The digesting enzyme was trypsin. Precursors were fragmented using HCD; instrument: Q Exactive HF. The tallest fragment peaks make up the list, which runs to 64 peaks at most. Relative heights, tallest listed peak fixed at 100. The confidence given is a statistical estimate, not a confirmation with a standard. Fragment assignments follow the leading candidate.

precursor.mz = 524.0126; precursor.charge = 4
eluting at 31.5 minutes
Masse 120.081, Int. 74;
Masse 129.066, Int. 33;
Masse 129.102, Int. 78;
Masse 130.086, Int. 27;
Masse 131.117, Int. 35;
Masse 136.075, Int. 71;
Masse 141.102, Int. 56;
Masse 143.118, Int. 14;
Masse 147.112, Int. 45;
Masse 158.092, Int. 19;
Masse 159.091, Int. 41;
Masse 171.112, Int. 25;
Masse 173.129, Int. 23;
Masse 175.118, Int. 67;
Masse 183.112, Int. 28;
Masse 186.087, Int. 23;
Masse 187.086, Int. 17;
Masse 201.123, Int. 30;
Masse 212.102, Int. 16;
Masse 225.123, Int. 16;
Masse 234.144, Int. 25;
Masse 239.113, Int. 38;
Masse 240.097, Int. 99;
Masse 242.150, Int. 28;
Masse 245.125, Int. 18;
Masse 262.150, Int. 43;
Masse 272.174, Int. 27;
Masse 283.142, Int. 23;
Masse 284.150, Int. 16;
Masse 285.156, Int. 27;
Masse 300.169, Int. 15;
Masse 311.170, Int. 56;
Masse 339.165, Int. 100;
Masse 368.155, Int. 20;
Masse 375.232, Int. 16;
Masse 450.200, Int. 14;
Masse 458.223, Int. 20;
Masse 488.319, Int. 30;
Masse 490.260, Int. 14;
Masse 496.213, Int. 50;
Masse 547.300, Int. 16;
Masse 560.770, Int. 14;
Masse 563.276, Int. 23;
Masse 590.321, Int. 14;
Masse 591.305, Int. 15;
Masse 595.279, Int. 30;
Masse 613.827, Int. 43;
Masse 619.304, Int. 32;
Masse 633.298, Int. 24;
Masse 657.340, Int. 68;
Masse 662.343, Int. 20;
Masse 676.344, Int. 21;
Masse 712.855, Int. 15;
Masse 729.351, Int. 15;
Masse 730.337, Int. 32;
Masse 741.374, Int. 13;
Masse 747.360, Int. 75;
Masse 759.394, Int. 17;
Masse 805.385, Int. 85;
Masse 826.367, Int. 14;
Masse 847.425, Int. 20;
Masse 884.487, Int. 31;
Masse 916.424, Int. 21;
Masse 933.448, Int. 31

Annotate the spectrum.
y1+ +R = 175.118, y2+ +S = 262.150, y3+ +I = 375.232, y4+ +L = 488.319, y8+ = 884.487, y11++ +GER = 613.827, y12++ +S = 657.340, b2+ +TH = 239.113, b3+ +E = 368.155, b5+ +AG = 496.213, b6+ +V = 595.279, y1-NH3+ = 158.092, y2-NH3+ = 245.125, y13-NH3++ = 712.855, y14-NH3++ = 741.374, internal-VGQ = 285.156

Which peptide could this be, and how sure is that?
THEAGVGQSGERPPSDLISR (very high, 99%)
Likely co-fragmented peptide: LQEEMLQR [z=2] - b2+ = 242.150, y4+ = 547.300, y5+ = 676.344, y6+ = 805.385, y7+ = 933.448